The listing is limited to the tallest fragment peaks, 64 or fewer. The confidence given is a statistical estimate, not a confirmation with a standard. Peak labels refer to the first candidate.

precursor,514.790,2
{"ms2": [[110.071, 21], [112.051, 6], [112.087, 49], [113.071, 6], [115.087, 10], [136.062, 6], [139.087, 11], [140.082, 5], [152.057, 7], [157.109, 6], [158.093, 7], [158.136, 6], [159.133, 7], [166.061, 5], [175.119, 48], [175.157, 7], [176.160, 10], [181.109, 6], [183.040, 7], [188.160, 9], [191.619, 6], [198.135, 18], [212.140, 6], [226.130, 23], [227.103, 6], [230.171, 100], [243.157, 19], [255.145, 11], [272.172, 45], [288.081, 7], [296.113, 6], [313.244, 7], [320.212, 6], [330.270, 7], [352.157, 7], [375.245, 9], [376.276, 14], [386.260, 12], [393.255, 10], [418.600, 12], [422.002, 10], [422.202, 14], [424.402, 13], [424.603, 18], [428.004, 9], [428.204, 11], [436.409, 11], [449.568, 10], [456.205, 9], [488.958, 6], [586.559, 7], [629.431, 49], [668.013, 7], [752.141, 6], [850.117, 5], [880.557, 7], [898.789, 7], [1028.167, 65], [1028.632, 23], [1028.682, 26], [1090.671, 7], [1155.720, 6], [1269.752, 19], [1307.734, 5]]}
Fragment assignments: no ion series assigned
ID: unidentified
Neutral mass: 1027.565 Da

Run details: Species: Homo sapiens. Sample conditions: strain: SPC2 induced pluripotent stem cell line; material: iPSC-derived alveolar epithelial type 2 cells; time: day 113 of differentiation; medium: CK+DCI medium, 3D Matrigel alveolospheres. Digestion of the proteins employed trypsin. The mass spectrometer was Q Exactive HF-X. Fragments with a clear isotope pattern were recalculated as singly charged ions.